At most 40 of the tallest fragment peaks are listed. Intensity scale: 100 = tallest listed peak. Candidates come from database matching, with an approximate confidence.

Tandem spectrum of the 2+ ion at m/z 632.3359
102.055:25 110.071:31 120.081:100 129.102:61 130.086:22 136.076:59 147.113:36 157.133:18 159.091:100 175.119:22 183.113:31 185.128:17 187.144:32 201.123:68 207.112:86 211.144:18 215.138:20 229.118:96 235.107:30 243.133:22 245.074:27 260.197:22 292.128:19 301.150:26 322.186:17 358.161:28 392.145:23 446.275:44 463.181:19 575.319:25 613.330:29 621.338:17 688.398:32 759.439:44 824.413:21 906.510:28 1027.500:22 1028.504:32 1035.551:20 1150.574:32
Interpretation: IDEFALEWLK, 99%
Modified residues: none
Molecular formula: C61H90N12O17
Monoisotopic mass: 1262.6547 Da
Precursor mass error: +2.0 ppm
Matched intensity: 63%
Bonds covered: 9 of 9
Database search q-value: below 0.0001
From protein: Symplekin (Sym, Q8MSU4)
Neutral mass: 1262.657 Da
Assigned peaks:
immonium E 102.055
immonium F 120.081
y1-H2O 129.102
y1-NH3 130.086
y1 147.113
int. AL-CO 157.133
immonium W 159.091
int. AL 185.128
a2 201.123
int. LE-CO 215.138
b2 229.118
int. LE 243.133
y2 260.197
b3 358.161
int. DEF 392.145
y3 446.275
int. DEFA 463.181
y4 575.319
y5 688.398
y6 759.439
y7 906.510
y8 1035.551
y9 1150.574

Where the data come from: Derived from Drosophila melanogaster. Digestion enzyme: trypsin. The peptide ions were fragmented by HCD; the mass spectrometer was Q Exactive.